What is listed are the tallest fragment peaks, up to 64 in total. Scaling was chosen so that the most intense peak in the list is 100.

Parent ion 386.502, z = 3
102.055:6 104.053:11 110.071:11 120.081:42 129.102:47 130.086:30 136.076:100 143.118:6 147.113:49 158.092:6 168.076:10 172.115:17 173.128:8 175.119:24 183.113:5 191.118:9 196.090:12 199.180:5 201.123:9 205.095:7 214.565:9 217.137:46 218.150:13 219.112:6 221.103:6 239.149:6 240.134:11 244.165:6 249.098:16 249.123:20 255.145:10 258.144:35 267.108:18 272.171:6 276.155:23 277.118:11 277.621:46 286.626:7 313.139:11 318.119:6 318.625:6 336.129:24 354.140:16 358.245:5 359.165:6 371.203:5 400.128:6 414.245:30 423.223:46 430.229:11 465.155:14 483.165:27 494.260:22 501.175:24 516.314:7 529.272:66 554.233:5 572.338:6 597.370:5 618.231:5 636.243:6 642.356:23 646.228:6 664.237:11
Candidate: EHSM[Oxidation]YAFEK
ID confidence: almost certain
Molecular formula: C51H72N12O17S; Monoisotopic mass: 1156.4859 Da; Intensity explained: 55%; Neutral mass: 1156.484 Da; Residues the ladder does not order: E1-H2
Explained peaks: 136.076 is immonium Y; 147.113 is y1+; 129.102 is y1-H2O+; 423.223 is y3+; 120.081 is immonium F; 258.144 is y2-H2O+; 130.086 is y1-NH3+; 483.165 is b4-H2O+; 501.175 is b4+; 336.129 is b3-H2O+; 276.155 is y2+; 494.260 is y4+; 249.123 is internal FE-CO; 267.108 is b2+; 354.140 is b3+; 249.098 is b2-H2O+; 277.118 is internal FE; 104.053 is immonium M; 664.237 is b5+; 110.071 is immonium H; 191.118 is internal AF-CO; 636.243 is a5+; 219.112 is internal AF; 646.228 is b5-H2O+; 102.055 is a1+

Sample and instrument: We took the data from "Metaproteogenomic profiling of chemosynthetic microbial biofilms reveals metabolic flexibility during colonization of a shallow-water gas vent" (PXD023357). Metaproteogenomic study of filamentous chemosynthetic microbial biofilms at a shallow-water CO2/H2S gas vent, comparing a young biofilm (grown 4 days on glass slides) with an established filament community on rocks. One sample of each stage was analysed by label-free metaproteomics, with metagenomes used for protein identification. Experimental condition: organism: microbial mat metagenome (Epsilon- and Gammaproteobacteria); material: filamentous microbial biofilm; setting: shallow-water marine gas vent, about 3 m depth; extract: total protein, Laemmli buffer and urea, in-gel trypsin digest; method: label-free nanoLC-MS/MS, C18, Q Exactive HF, data-dependent acquisition. Cleaved with trypsin.